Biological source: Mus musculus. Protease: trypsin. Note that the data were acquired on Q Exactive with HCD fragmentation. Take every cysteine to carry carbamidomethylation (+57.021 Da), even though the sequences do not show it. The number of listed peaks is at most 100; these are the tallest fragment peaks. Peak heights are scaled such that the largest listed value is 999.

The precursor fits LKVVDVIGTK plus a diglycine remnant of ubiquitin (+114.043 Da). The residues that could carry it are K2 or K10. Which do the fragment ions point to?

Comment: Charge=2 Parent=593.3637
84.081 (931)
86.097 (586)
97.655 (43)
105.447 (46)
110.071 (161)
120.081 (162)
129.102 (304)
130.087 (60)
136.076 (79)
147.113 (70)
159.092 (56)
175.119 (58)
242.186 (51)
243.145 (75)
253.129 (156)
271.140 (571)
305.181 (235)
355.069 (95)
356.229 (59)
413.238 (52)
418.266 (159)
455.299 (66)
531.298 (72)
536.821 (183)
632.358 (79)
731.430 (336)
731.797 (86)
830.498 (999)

K2, not K10, is consistent with y3 at 305.181, y7 at 731.430 and y8 at 830.498. K2 carries the modification: LK(gg)VVDVIGTK.

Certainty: very high, 99%
Labelled peaks:
84.081 immonium K-NH3
86.097 immonium L/I
129.102 y1-H2O
130.087 y1-NH3
147.113 y1
305.181 y3
356.229 b2
413.238 internal-VVDV
418.266 y4
455.299 b3
536.821 y9^2
632.358 y6
731.430 y7
830.498 y8